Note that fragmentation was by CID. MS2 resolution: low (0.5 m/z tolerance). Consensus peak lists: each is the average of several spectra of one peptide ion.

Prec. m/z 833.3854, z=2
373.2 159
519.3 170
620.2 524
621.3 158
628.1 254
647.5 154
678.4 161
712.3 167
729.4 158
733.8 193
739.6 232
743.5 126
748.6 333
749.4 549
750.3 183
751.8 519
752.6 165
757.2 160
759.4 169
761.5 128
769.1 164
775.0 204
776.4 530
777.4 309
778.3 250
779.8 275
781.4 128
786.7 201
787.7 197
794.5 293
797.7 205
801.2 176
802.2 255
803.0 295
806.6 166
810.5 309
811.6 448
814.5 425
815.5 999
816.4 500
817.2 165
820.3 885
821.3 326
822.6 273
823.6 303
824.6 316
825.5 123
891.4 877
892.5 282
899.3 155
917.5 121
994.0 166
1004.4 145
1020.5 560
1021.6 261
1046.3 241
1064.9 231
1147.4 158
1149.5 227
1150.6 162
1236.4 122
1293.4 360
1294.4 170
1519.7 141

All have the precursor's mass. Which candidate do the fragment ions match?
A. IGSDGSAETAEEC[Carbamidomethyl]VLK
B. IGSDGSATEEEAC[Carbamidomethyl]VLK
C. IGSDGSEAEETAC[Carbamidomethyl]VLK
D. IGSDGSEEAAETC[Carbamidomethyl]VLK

Answer D: IGSDGSEEAAETC[Carbamidomethyl]VLK.

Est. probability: 0.99
Fragment annotation: y4 (519.3), y5 +T (620.2), y6 +E (749.4), y7 +A (820.3), y8 +A (891.4), y9 +E (1020.5), y10 +E (1149.5), y11 +S (1236.4), y12 +G (1293.4), y12++ (647.5), y14++ +SD (748.6), b4 (373.2), b10 (917.5), b11 +E (1046.3), b12 +T (1147.4), b15 +C[Carbamidomethyl]VL (1519.7), b7-H2O (628.1), b8-H2O (757.2), b10-H2O (899.3), precursor-H2O++ (824.6), y5 isotope (621.3), y6 isotope (750.3), y7 isotope (821.3), y8 isotope (892.5), y9 isotope (1021.6), y10 isotope (1150.6), y12 isotope (1294.4)